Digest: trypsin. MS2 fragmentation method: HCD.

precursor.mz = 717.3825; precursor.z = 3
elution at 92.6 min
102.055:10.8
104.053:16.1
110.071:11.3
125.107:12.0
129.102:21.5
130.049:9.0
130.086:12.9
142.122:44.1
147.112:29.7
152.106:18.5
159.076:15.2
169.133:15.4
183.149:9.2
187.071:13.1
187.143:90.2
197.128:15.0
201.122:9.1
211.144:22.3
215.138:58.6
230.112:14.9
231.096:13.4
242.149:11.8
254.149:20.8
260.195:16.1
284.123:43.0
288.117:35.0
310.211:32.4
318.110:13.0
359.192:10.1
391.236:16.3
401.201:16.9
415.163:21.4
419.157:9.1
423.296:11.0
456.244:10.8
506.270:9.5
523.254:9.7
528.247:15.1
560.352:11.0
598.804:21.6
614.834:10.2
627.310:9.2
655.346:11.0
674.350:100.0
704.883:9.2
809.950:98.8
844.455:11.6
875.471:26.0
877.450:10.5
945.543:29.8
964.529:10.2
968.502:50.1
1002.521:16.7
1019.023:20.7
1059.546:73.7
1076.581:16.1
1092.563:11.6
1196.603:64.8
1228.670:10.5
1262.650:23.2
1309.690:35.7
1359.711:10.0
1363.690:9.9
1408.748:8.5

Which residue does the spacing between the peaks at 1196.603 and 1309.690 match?
With a residue mass of 113.084, leucine or isoleucine (L/I) matches the gap of 113.087.

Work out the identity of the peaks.
102.055 [imm. E]; 104.053 [imm. M]; 110.071 [imm. H]; 129.102 [y1-H2O]; 130.086 [y1-NH3]; 147.112 [y1]; 159.076 [int TG]; 183.149 [int PL-CO]; 187.071 [int GE]; 187.143 [a2]; 197.128 [b2-H2O]; 211.144 [int PL]; 215.138 [b2]; 254.149 [b3-H2O]; 260.195 [y2]; 284.123 [int PAD]; 288.117 [int TGE]; 310.211 [int PLV]; 318.110 [int GEM]; 391.236 [y3]; 401.201 [b4]; 415.163 [int GEMP]; 419.157 [int TGEM]; 423.296 [int PLVL]; 528.247 [int PADMI]; 560.352 [int PLVLH]; 598.804 [y12(2+)]; 655.346 [y13(2+)]; 674.350 [y6]; 704.883 [y14(2+)]; 809.950 [y16(2+)]; 844.455 [y8]; 875.471 [y17(2+)]; 968.502 [y19(2+)]; 1002.521 [y10]; 1019.023 [y20(2+)]; 1059.546 [y11]; 1196.603 [y12]; 1309.690 [y13]; 1363.690 [b14]; 1408.748 [y14]

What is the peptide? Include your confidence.
LTGEMPLVLHGGTGIPADMIK
P(correct): 99%

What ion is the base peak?
It is y6 at m/z 674.350: the last 6 residues (PADMIK), charge 1+.

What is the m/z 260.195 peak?
m/z 260.195 is assigned as y2, that is, the last 2 residues (IK), charge 1+.

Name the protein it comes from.
Fructose-bisphosphate aldolase (fba_4, A0ABZ0U9V9), residues 232 to 252.

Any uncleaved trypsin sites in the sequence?
Count: 0.